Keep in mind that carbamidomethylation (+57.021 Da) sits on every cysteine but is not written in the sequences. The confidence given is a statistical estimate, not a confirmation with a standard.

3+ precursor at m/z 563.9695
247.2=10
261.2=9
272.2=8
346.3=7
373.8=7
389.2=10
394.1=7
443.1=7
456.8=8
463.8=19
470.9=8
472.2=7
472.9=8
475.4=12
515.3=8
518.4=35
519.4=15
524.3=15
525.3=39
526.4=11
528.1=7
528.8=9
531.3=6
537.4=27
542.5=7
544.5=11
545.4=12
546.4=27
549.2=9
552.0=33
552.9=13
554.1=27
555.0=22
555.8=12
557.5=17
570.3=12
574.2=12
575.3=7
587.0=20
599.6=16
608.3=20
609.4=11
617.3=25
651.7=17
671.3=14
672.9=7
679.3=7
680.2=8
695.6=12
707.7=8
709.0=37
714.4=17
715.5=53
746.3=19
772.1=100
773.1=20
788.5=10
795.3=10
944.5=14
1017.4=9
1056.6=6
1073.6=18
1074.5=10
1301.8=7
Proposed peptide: VPLFIGSTEEVEKLE (0.99)
Modifications: none
Molecular formula: C77H124N16O26
Calculated mass: 1688.8873 Da
Precursor mass error: -0.4 ppm
Share of listed intensity explained: 47%
Backbone bonds with an ion: 8 of 14
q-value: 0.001
Protein's organism: Ceratopteris richardii
Specificity: one end was not made by the enzyme
Assigned peaks: 261.2: y2, 373.8: y6 2+, 389.2: y3, 463.8: b9-H2O 2+, 472.9: b9 2+, 518.4: y4, 519.4: y4 isotope, 537.4: b10 2+, 552.0: y10-H2O 2+, 570.3: b5, 587.0: b11 2+, 608.3: y11-H2O 2+, 617.3: y5, 714.4: b7, 715.5: b13 2+, 746.3: y6, 772.1: b14 2+, 944.5: b9, 1073.6: b10, 1074.5: b10 isotope, 1301.8: b12

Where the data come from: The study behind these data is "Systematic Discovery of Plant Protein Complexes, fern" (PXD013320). Material from Ceratopteris richardii was analysed. Sample details: run type: fraction series; material: frond extract; extract: native extract, size exclusion chromatography. Proteolysis was carried out with trypsin. The data come from Orbitrap Fusion. Fragments were measured at unit resolution, so match them within 0.5 m/z.